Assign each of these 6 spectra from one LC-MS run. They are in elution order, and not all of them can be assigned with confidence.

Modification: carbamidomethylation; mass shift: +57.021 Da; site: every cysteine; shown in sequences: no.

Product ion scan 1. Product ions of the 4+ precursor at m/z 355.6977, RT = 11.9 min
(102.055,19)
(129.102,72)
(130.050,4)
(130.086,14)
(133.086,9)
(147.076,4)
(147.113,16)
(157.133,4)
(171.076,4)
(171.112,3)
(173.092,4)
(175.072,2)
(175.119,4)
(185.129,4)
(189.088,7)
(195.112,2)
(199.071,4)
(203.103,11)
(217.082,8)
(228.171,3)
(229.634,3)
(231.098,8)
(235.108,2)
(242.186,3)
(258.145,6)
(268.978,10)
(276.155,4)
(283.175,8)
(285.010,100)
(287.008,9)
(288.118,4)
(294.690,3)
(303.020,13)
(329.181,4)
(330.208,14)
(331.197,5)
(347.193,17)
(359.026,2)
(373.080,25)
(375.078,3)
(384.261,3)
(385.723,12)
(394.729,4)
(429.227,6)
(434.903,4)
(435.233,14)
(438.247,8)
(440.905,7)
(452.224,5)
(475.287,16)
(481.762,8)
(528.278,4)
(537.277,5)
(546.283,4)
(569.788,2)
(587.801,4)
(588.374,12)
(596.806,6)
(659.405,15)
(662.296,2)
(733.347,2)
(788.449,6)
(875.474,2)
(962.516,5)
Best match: VKTESSEALKAEK (confident)
Calculated mass: 1418.7617 Da
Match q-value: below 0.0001
Organism: Homo sapiens
Ions assigned:
ion	m/z
Imm-E	102.055
y1-18	129.102
y1-17	130.086
y1	147.113
b2	228.171
b4^2	229.634
y2-18	258.145
y2	276.155
internal SEA	288.118
y5^2	294.690
y3-18	329.181
y6^2	330.208
y3	347.193
internal ALKA	384.261
y7-18^2	385.723
y7^2	394.729
y8^2	438.247
y12^3	440.905
y4	475.287
y9^2	481.762
y10-18^2	537.277
y10^2	546.283
y11-18^2	587.801
y5	588.374
y11^2	596.806
y6	659.405
y7	788.449
y9	962.516

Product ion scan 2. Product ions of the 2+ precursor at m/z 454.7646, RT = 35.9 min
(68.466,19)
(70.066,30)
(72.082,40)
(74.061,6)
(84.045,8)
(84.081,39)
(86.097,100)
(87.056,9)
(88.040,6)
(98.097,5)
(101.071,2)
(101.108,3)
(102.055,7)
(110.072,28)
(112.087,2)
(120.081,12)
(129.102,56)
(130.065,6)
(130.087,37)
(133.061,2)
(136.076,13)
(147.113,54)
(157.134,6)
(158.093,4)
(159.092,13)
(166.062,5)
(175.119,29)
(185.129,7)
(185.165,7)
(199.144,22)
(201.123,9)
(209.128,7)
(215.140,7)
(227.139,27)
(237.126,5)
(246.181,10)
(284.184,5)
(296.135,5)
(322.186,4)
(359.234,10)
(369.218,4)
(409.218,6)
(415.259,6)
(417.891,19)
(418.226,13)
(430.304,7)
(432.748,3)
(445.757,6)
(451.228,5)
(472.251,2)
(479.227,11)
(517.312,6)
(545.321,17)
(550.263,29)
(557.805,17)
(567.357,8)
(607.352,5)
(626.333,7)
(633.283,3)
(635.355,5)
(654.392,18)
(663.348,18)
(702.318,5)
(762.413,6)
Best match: ETYRLVK (tentative)
Ions assigned:
ion	m/z
Imm-V	72.082
Imm-T	74.061
Imm-E-18	84.045
Imm-K-17	84.081
Imm-L/I	86.097
Imm-K	101.108
a1	102.055
Imm-R-17	112.087
y1-18	129.102
y1-17	130.087
Imm-Y	136.076
y1	147.113
y2	246.181
p-18^2	445.757
b4	550.263
a5	635.355
b5	663.348
b6	762.413

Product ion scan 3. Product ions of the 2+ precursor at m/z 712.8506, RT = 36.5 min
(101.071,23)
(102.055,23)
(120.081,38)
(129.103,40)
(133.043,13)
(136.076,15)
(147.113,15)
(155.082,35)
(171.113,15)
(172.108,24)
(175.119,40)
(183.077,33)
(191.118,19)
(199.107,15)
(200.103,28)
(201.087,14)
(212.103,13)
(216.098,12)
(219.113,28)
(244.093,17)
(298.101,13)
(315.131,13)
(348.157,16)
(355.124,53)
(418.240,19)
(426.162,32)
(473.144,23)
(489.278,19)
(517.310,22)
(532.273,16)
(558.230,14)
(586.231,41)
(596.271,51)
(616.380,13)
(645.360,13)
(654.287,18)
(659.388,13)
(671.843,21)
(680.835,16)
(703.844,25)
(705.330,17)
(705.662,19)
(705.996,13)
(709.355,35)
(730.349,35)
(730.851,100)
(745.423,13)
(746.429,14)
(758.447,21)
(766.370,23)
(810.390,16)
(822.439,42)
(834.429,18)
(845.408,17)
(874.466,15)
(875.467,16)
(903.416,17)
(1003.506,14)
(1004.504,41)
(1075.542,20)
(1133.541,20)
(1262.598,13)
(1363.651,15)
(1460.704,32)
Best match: QSCNILISTM[Oxidation]NK (fairly confident)
Calculated mass: 1423.6799 Da
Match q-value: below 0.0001
Organism: Homo sapiens
Ions assigned:
ion	m/z
a1	101.071
y1-18	129.103
Imm-C(cam)	133.043
y1	147.113
b2	216.098
b4-17	473.144
y5-64	532.273
b5-17	586.231
y5	596.271
y6-64	645.360
p-18^2	703.844
y6	709.355
y7	822.439

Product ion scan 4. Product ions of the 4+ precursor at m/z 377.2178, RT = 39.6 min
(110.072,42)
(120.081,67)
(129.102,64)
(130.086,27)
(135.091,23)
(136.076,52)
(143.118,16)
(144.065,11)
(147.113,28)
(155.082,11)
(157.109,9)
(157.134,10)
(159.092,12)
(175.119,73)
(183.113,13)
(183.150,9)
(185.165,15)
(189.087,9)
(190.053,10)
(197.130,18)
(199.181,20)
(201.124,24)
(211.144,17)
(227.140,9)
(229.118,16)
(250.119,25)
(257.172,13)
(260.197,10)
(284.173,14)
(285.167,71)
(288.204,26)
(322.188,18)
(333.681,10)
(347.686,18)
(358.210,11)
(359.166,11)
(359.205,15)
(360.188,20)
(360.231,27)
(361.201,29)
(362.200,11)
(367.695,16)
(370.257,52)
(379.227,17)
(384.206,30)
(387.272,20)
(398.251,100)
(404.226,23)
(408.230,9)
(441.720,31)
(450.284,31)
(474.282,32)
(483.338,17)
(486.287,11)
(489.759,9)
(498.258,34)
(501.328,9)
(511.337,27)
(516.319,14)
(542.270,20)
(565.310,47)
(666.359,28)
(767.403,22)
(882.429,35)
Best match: RQLLLDTTDKFR (confident)
Calculated mass: 1504.8362 Da
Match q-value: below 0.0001
Ions assigned:
ion	m/z
Imm-F	120.081
y1-18	157.109
y1	175.119
internal LD-28	201.124
internal LD	229.118
a2	257.172
b2	285.167
y2	322.188
y5^2	333.681
a3	370.257
y6^2	384.206
b3	398.251
y7^2	441.720
y3	450.284
a4	483.338
y8^2	498.258
b4	511.337
y4	565.310
y5	666.359
y6	767.403
y7	882.429

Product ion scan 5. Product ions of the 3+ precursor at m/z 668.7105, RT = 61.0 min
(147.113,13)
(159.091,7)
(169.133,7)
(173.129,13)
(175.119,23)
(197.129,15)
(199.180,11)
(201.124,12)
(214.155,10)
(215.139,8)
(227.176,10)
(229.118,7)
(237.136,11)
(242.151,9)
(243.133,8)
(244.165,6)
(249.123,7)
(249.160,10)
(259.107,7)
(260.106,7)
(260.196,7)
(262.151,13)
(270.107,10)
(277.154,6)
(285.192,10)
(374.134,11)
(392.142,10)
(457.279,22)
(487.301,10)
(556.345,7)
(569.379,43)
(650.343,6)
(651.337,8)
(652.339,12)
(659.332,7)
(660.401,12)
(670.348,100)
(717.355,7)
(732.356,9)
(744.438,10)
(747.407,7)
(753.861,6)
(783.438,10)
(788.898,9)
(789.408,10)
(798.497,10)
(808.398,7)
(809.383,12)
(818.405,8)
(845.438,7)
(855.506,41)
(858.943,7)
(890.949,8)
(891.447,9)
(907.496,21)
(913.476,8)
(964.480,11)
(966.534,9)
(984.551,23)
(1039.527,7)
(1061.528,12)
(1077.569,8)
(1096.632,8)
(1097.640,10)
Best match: IKEYPLYIEGGATPVVVR (fairly confident)
Calculated mass: 2003.1092 Da
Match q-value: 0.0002
Organism: Homo sapiens
Ions assigned:
ion	m/z
y1	175.119
y5^2	285.192
y5	569.379
b6	744.438
y8	798.497
y9	855.506
b7	907.496
y10-18	966.534
y10	984.551
y11	1097.640

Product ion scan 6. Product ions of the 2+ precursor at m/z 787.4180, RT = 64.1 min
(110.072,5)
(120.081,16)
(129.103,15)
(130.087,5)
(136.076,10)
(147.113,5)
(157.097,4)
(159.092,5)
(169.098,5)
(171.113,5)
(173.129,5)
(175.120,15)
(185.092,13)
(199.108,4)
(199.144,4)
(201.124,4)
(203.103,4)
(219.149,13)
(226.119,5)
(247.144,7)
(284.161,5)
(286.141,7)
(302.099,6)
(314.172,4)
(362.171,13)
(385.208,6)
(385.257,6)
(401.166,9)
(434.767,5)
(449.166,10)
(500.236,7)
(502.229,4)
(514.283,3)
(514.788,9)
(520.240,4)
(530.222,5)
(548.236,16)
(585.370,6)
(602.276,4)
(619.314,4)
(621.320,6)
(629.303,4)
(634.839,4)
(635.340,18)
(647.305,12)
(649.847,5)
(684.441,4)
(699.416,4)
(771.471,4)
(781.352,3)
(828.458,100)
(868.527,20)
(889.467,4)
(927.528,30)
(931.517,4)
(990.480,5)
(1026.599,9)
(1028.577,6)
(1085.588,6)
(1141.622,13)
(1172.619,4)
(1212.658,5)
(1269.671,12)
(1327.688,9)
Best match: VFDADVVPASGELVR (confident)
Calculated mass: 1572.8148 Da
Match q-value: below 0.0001
Ions assigned:
ion	m/z
Imm-F	120.081
internal PA	169.098
y1	175.120
internal VV	199.144
a2	219.149
b2	247.144
internal ADV	286.141
internal DAD	302.099
internal DVV	314.172
b3	362.171
internal ADVV	385.208
internal DADV	401.166
internal FDAD	449.166
a5	520.240
b5-18	530.222
b5	548.236
a6	619.314
b6	647.305
y8	828.458
y9	927.528
y10	1026.599
y11	1141.622
y12	1212.658
y13	1327.688
Probably co-isolated: NKPYISWPSSGGSEPSVTVPLR [z=3] - y3 385.257, y5 585.370, y6 684.441, y7 771.471, y8 868.527

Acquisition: Species in the dataset: Homo sapiens and Mus musculus. The sample: strain: hiPSC-derived induced neurons; material: induced neurons; time: 3 weeks; extract: postsynaptic density fraction. Digestion protease: trypsin. Fragmentation was carried out by HCD, with Q Exactive as the instrument.